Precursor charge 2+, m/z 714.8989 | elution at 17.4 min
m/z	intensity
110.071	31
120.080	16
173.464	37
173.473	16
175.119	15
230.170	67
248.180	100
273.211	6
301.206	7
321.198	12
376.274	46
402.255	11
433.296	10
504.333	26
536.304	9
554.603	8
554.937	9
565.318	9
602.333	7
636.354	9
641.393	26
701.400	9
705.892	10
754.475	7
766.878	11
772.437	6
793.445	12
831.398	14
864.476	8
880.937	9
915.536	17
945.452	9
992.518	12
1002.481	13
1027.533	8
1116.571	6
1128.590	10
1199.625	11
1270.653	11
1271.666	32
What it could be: {"[TMT6plex]-ATYASC[Carbamidomethyl]LGK[TMT6plex]": "99%"}
Modifications: a TMT 6/10/11-plex tag on the N-terminus, carbamidomethylation on C6 and a TMT 6/10/11-plex tag on K9
Molecular formula: C57[13C]8H107N13[15N]2O18S
Calculated mass: 1427.7848 Da
Explained intensity: 31%
Backbone bonds with an ion: 6 of 8
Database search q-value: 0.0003
Protein match: non-specific serine/threonine protein kinase (CTHT_0034670, G0S6E9)
Protein positions: 503-511
Precursor neutral mass: 1427.783 Da
Matched peaks:
- 230.170: tag ion
- 273.211: a1
- 301.206: b1
- 376.274: y1
- 402.255: b2
- 433.296: y2
- 565.318: b3
- 636.354: b4
- 705.892: precursor-H2O^2
- 793.445: y5
- 864.476: y6
- 1027.533: y7
- 1128.590: y8

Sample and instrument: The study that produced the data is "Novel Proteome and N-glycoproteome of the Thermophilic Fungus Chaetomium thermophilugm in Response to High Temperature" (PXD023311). The analysed material came from Thermochaetoides thermophila. The peptides come from proteins digested with trypsin. Tandem mass spectra were obtained on Q Exactive Plus by means of HCD fragmentation.